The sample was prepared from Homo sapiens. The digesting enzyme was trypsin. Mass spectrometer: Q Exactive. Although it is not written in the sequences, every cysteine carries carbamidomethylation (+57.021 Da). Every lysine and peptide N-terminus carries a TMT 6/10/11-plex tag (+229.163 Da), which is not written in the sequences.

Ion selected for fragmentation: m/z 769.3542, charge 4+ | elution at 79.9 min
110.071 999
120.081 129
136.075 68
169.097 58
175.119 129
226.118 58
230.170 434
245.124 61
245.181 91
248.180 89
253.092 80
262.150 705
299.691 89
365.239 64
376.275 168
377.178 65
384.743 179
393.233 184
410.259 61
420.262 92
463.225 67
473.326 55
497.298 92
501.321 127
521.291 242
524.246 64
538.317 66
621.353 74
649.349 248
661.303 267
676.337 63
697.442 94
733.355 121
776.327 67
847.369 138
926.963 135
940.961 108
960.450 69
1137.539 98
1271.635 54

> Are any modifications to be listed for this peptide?
Yes (phosphorylation on S11).

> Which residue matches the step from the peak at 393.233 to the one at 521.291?
Difference 128.058, in line with glutamine (Q) (residue mass 128.059).

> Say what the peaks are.
y1 (175.119) | y2 (262.150) | y3 (377.178) | y4 (524.246) | y5 (661.303) | y6 (776.327) | y7 (847.369) | y8 (960.450) | b1 (393.233) | b2 (521.291) | b3 (649.349) | b7 (1137.539) | y2-NH3 (245.124) | a1 (365.239) | a3 (621.353) | internal QP (226.118) | internal DH (253.092) | imm. H (110.071) | imm. F (120.081) | imm. Y (136.075) | whole tag (230.170)

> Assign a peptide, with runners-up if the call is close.
YQQPFEDFRIS[Phospho]QEHLADHFDSR, probability 0.99